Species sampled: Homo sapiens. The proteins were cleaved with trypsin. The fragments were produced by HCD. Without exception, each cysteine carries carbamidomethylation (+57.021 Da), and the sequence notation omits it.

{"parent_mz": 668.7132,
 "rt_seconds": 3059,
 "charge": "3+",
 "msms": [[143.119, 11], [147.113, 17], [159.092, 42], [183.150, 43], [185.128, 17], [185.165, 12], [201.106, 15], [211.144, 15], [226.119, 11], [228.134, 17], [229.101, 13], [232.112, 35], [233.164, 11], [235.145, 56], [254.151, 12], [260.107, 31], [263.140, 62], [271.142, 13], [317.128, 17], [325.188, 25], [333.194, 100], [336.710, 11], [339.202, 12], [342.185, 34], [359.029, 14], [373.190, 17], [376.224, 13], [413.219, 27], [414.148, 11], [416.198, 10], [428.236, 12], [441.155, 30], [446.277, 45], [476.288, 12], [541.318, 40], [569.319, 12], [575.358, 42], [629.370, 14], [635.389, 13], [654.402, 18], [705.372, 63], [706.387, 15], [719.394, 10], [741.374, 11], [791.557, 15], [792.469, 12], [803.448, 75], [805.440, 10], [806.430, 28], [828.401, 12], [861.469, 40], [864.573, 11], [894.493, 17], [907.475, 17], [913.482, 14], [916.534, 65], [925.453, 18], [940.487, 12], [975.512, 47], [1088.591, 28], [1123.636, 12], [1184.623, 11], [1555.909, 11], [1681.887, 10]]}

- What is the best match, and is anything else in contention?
  VYLKAPMILNGVCVIWK
Assignment confidence: very high, 99%

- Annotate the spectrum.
  333.194  y2
803.448  b7
916.534  b8
705.372  y5
263.140  b2
235.145  a2
975.512  y8
446.277  y3
575.358  b5
159.092  imm W
861.469  y7
232.112  internal VC-CO
342.185  internal PMI
260.107  internal VC
1088.591  y9
654.402  b6-H2O
373.190  internal CVI
317.128  internal GVC
228.134  internal LN
147.113  y1
201.106  internal PM-CO
271.142  internal NGV
229.101  internal PM
376.224  b3
428.236  internal KAPM
476.288  internal YLKA
336.710  b6²⁺
416.198  internal GVCV

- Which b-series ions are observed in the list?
  b2, b3, b5, b6, b7 and b8.

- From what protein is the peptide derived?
  Core-binding factor subunit beta (CBFB, Q13951), residues 95 to 111.

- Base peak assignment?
  Assignment for m/z 333.194: y2, i.e. the last 2 residues (WK), charge 1+.

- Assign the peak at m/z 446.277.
  The identity of the m/z 446.277 peak is y3: the last 3 residues (IWK), charge 1+.